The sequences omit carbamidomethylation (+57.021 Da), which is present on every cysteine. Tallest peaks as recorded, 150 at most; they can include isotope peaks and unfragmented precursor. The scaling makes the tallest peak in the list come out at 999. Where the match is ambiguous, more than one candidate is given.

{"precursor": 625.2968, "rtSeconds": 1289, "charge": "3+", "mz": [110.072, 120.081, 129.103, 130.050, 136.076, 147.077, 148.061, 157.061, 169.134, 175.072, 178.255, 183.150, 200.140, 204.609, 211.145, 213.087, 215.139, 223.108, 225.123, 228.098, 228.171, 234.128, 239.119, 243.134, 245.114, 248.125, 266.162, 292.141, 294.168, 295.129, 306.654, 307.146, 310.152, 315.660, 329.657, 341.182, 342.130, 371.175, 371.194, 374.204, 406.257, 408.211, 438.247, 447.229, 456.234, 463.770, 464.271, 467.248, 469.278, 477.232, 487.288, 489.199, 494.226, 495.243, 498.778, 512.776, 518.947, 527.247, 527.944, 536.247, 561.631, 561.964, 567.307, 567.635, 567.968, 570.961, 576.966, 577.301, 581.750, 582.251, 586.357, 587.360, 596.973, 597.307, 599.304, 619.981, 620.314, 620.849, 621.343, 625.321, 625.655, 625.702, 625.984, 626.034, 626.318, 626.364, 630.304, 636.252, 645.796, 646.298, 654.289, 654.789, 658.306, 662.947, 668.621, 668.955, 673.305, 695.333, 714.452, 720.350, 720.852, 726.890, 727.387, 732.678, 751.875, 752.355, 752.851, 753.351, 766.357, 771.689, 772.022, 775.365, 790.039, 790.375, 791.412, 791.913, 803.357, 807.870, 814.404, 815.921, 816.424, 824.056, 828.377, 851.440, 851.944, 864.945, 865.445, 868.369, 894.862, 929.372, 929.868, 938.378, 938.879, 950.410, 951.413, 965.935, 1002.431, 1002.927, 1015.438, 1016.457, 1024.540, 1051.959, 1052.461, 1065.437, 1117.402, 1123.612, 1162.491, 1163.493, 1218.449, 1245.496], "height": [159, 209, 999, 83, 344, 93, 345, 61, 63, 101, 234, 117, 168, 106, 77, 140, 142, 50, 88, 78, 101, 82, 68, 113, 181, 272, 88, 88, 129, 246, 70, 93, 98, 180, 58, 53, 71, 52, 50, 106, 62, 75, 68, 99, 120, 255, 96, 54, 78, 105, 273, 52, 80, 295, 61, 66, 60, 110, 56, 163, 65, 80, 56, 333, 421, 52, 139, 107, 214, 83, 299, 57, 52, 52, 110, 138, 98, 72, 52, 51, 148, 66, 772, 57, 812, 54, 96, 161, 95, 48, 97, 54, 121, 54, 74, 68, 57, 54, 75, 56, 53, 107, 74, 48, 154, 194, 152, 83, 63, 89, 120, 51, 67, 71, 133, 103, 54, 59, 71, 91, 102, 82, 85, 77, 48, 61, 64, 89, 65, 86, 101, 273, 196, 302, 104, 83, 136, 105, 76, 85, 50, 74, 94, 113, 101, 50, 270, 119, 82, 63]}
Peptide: LEQPVGM[Oxidation]TTVEHPGHPE
Match confidence: good, 90%
Calculated mass: 1872.8676 Da
Mass error: +0.5 ppm
Cleavages seen: 7 of 16
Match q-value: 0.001
Source protein: Protein SON (SON, P18583)
Residues: 513-529
Protein's organism: Homo sapiens
Labelled peaks:
- H immonium, 110.072
- y1-H2O, 130.050
- y1, 148.061
- a2, 215.139
- b2-H2O, 225.123
- b2, 243.134
- y2, 245.114
- b3, 371.194
- y5, 536.247
- y12++, 654.289
- y12++ isotope, 654.789
- y6, 673.305
- y14-CH4SO++, 720.350
- y14-CH4SO++ isotope, 720.852
- y14++, 752.355
- y14++ isotope, 752.851
- y14++ 2nd isotope, 753.351
- y15-NH3++, 807.870

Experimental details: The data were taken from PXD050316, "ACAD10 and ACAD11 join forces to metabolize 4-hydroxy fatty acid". The origin of the sample is Homo sapiens. The study examines how ACAD10 and ACAD11 metabolize 4-hydroxy fatty acids and how ACAD10 is internally cleaved during maturation. This dataset contains proteomic analysis of HA-tagged ACAD10 pulled down from HepG2 cells, used to map the internal cleavage site of ACAD10 by searching with trypsin or GluC (semi-specific) digestion settings. Conditions of this sample: material: cell lysate affinity pull-down; extract: anti-HA pull-down. The peptides result from digestion with Glu-C. Fragmentation: HCD; instrument: Orbitrap Fusion Lumos.